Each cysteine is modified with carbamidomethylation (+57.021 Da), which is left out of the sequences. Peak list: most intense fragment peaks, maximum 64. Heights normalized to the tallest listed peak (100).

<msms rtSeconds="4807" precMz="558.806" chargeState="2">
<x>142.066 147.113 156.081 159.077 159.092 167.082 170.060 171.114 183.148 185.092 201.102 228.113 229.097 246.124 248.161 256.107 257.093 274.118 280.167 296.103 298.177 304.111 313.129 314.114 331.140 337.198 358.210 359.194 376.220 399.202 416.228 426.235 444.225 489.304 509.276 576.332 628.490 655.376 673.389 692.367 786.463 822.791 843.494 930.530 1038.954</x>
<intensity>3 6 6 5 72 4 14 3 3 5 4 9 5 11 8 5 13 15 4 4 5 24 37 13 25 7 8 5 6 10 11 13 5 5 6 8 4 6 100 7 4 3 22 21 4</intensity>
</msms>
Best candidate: WSGLPSLQTK (confidence 0.99)
Matched intensity: 74% | Backbone bonds with an ion: 9 of 9
Annotated peaks: [(147.113, "y1"), (159.092, "W immonium"), (167.082, "int(PS-18)"), (171.114, "int(GL)"), (185.092, "int(PS)"), (246.124, "a2"), (248.161, "y2"), (256.107, "b2-18"), (274.118, "b2"), (280.167, "int(LPS-18)"), (298.177, "int(LPS)"), (313.129, "b3-18"), (331.140, "b3"), (337.198, "y6^2"), (358.210, "y3-18"), (359.194, "y3-17"), (376.220, "y3"), (416.228, "a4"), (426.235, "int(PSLQ)"), (444.225, "b4"), (489.304, "y4"), (576.332, "y5"), (655.376, "y6-18"), (673.389, "y6"), (843.494, "y8"), (930.530, "y9")]

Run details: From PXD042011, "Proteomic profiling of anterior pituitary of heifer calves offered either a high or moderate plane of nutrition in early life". Sample: Bos taurus. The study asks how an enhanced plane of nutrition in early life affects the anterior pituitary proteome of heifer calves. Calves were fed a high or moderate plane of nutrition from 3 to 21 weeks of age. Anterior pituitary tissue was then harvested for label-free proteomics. Recorded for this sample: material: anterior pituitary; treatment: high plane of nutrition; time: 21 weeks of age. The sample was digested using trypsin. MS instrument: Q Exactive HF | fragmentation: HCD.